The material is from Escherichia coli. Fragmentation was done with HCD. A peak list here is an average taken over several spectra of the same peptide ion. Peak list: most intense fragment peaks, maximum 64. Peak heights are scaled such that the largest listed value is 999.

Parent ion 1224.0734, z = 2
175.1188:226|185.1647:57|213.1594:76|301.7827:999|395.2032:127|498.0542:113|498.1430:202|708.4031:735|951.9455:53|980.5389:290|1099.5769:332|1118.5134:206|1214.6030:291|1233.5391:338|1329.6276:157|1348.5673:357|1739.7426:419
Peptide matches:
  IVMSDAERTDDDLYDTVIGYR, probability 90%
Calculated mass: 2446.1322 Da
Source protein: Esterase FrsA (frsA, P04335)
Position in protein: 73-93
Order not shown by the fragments: I1-V2, M3-D10, L13-D15, T16-I18, G19-Y20
Fragment ions:
| m/z | ion |
|---|---|
| 708.4031 | y6+ |
| 1739.7426 | b15+ |
| 1348.5673 | b12+ |
| 1233.5391 | b11+ |
| 1099.5769 | y9+ |
| 1214.6030 | y10+ |
| 175.1188 | y1+ |
| 1118.5134 | b10+ |
| 1329.6276 | y11+ |
| 395.2032 | y3+ |
| 213.1594 | b2+ |
| 185.1647 | a2+ |